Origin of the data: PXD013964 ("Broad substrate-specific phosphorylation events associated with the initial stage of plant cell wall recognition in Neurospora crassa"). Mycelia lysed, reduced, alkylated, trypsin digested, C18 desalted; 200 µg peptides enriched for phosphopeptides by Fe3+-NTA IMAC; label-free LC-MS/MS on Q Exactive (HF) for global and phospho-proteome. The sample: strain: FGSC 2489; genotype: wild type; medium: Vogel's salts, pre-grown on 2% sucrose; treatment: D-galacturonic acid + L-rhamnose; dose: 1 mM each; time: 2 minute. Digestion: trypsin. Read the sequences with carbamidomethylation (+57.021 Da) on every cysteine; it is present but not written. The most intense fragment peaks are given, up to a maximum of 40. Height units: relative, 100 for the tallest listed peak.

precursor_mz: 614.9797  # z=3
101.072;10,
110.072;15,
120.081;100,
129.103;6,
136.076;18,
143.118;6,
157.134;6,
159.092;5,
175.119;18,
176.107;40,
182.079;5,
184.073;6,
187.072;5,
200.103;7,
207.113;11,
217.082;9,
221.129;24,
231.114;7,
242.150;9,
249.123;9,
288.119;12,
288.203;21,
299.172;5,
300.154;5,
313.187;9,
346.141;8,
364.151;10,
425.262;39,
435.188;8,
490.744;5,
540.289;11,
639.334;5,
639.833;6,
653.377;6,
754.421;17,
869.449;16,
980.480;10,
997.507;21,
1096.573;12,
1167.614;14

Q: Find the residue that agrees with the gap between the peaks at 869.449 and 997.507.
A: The residue matching the gap of 128.058 is glutamine (Q), residue mass 128.059.

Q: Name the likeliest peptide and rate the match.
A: FTDAIQAVQDTIDHIR
Assignment confidence: very high, 99%
Also possible: none found

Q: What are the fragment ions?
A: y1 +R (175.119), y2 +I (288.203), y3 +H (425.262), y4 +D (540.289), y5 +I (653.377), y6 +T (754.421), y7 +D (869.449), y8 +Q (997.507), y9 +V (1096.573), y10 +A (1167.614), b2 +FT (249.123), b3 +D (364.151), b4 +A (435.188), y8-NH3 (980.480), y8-NH3(2+) (490.744), y11-H2O(2+) (639.334), b2-H2O (231.114), b3-H2O (346.141), a2 (221.129), int(DA) (187.072), int(QA) (200.103), int(TD) (217.082), int(IQ) (242.150), int(TDA) (288.119), int(QAV) (299.172), int(DAI) (300.154), int(AIQ) (313.187), Imm-Q (101.072), Imm-H (110.072), Imm-F (120.081), y11-H2O(2+) 13C (639.833)

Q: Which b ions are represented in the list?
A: b2, b3 and b4.

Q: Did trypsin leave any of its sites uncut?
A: Missed sites: 0.